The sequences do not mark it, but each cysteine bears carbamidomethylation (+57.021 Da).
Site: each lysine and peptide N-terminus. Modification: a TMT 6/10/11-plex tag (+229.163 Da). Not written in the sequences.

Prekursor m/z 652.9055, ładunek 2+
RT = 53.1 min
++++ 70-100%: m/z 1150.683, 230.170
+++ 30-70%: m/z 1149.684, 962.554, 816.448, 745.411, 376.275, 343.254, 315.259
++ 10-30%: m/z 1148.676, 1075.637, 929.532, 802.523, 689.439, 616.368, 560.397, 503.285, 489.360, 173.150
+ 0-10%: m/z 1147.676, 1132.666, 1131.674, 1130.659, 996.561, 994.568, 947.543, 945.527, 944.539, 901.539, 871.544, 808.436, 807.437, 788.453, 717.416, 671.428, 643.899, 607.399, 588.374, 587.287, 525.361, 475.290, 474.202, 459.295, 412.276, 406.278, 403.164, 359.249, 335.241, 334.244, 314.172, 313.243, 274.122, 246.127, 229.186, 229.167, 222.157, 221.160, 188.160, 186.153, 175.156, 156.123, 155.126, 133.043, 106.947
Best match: ICLEALK, very high
Modified residues: only the fixed ones | Calculated mass: 1303.7939 Da | Precursor error: +1.9 ppm | Share of listed intensity explained: 69% | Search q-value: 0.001 | Protein match: Interferon gamma inducible protein, isoform CRA_a (Ifi47, A6HDU9)
Peaks accounted for: [(376.275, "y1"), (489.360, "y2"), (560.397, "y3"), (689.439, "y4"), (802.523, "y5"), (962.554, "y6"), (343.254, "b1"), (503.285, "b2"), (616.368, "b3"), (745.411, "b4"), (816.448, "b5"), (929.532, "b6"), (359.249, "y1-NH3"), (671.428, "y4-H2O"), (944.539, "y6-H2O"), (945.527, "y6-NH3"), (315.259, "a1"), (475.290, "a2"), (588.374, "a3"), (717.416, "a4"), (788.453, "a5"), (901.539, "a6"), (643.899, "precursor-H2O++"), (246.127, "internal CL-CO"), (274.122, "internal CL"), (314.172, "internal LEA"), (403.164, "internal CLE"), (474.202, "internal CLEA"), (133.043, "immonium C(cam)"), (230.170, "whole tag")]

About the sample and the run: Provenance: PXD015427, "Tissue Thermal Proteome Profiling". Source organism: Rattus norvegicus. Digestion enzyme: trypsin. The fragmentation method was HCD, and the measurements were made on Q Exactive.